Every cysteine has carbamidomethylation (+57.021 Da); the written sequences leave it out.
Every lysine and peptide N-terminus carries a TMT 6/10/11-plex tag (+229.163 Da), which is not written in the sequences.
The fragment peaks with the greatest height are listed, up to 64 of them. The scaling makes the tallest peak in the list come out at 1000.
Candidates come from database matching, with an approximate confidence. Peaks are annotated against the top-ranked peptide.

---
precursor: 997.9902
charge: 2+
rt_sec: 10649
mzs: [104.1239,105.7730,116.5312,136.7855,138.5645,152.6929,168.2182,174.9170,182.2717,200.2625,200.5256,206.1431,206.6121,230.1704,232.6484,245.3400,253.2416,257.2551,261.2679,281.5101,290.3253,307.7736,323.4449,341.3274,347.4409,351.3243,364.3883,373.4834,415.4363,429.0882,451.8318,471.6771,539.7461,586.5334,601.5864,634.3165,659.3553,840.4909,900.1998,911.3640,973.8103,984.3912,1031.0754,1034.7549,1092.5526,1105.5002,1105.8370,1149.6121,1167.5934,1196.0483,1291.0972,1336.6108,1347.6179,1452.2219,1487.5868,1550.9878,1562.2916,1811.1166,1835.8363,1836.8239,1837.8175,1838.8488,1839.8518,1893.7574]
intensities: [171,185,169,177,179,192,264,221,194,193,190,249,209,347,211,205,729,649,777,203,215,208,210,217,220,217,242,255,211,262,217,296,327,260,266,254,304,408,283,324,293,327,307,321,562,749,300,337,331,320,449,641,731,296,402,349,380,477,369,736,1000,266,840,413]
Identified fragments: {"1092.5526": "y9", "1336.6108": "y11", "659.3553": "b5", "1105.5002": "b9", "1347.6179": "b11", "230.1704": "tag ion"}
Leading candidate: GVGTDEDAMIEILCSR (0.90)
Mass error: +0.3 ppm
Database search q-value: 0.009
Measured neutral mass: 1993.966 Da
Residues whose order the peaks leave open: G1-D5, E6-D7, A8-M9, I10-E11, I12-R16

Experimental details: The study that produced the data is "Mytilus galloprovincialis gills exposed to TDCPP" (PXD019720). The origin of the sample is Mytilus galloprovincialis. The digestion used trypsin. Instrument used: LTQ Orbitrap Elite.